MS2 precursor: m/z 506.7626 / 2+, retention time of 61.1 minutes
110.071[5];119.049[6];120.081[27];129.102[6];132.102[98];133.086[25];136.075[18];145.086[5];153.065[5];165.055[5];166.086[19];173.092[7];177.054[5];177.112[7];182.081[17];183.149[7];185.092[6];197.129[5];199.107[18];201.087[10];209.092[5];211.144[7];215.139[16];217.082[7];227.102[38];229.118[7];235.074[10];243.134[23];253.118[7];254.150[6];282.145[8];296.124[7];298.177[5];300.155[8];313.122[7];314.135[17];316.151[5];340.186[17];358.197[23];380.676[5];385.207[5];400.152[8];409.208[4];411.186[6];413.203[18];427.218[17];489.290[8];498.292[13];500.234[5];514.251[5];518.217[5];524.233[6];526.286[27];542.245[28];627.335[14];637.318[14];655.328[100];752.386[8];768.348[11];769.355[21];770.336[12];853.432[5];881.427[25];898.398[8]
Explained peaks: 132.102 (y1); 358.197 (y3); 211.144 (b2); 298.177 (b3); 427.218 (b4); 526.286 (b5); 655.328 (b6); 752.386 (b7); 881.427 (b8); 243.134 (y2-H2O); 340.186 (y3-H2O); 409.208 (b4-H2O); 637.318 (b6-H2O); 183.149 (a2); 498.292 (a5); 627.335 (a6); 853.432 (a8); 185.092 (internal PS); 199.107 (internal EP-CO); 209.092 (internal EP-H2O); 217.082 (internal SE); 227.102 (internal EP); 229.118 (internal EV); 296.124 (internal PSE-H2O); 314.135 (internal PSE); 316.151 (internal SEV); 413.203 (internal PSEV); 542.245 (internal PSEVE)
Best candidate: LPSEVEPEL
ID confidence: 0.98
PTMs: none | Molecular formula: C45H73N9O17 | Calculated mass: 1011.5124 Da | Error: -1.8 ppm | Intensity explained: 63% | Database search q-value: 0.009 | Protein match: Protein Njmu-R1 (C17orf75, Q9HAS0) | Residues whose order the peaks leave open: L1-P2

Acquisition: The specimen is from Homo sapiens. The study tests how the acetonitrile concentration used to elute MHC class I ligands from C18 cartridges changes which ligands are recovered, including modified peptides and allele-specific ligands. Immunoprecipitated MHC eluates from one cell line lysate were split and eluted with 5%, 20%, 35%, 50% acetonitrile or a sequential mix. The data also support a new MHC class I ligand prediction algorithm. Sample conditions: strain: LP-1; material: cell line MHC class I immunopeptides; extract: 20% acetonitrile C18 elution. The peptides were analyzed without enzymatic digestion. The instrument was Q Exactive, and the fragmentation method was HCD.